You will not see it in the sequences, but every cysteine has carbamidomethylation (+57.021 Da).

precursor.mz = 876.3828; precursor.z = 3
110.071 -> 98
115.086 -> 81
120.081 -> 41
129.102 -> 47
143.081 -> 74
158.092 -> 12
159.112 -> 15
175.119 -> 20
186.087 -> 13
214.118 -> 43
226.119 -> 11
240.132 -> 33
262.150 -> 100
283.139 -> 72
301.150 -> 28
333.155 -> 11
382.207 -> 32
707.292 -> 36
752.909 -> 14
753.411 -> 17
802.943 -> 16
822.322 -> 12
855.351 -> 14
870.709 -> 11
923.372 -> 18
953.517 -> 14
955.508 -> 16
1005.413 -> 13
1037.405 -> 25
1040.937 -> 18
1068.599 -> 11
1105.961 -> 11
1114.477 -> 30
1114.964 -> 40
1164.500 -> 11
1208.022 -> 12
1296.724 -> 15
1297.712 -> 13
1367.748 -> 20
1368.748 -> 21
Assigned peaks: 115.086 = a_1 | 120.081 = imm F | 143.081 = b_1 | 158.092 = y_1-NH3 | 175.119 = y_1 | 186.087 = internal AN | 214.118 = b_2 | 262.150 = y_2 | 283.139 = b_3-H2O | 301.150 = b_3 | 333.155 = internal FAN | 382.207 = b_4-H2O | 707.292 = y_6 | 822.322 = y_7 | 855.351 = y_15²⁺ | 870.709 = p-NH3³⁺ | 923.372 = y_8 | 1005.413 = y_18²⁺ | 1037.405 = y_9 | 1040.937 = y_19²⁺ | 1105.961 = y_20-NH3²⁺ | 1114.477 = y_20²⁺
Possible sequences:
* [Carbamyl]-VASVFANADKGDDEKNTDNSEDSR: high, 85%
Formula: C104H163N33O47
Theoretical neutral mass: 2626.1379 Da
Precursor error: -4.3 ppm
Share of listed intensity explained: 63%
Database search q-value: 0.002
From protein: Protein polybromo-1 (PBRM1, Q86U86)
Residues: 1097-1120
Organism: Homo sapiens
Neutral mass: 2626.127 Da
Order not shown by the fragments: N7-D9, K10-K15, N19-D22

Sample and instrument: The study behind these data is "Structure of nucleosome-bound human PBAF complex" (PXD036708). Taxon: Homo sapiens. Sample conditions: strain: Expi293F; material: purified recombinant PBAF complex bound to acetylated nucleosome; treatment: DSS cross-linking with ADP-BeF3. Protein digestion was performed with trypsin. Acquisition details: instrument Q Exactive, fragmentation HCD.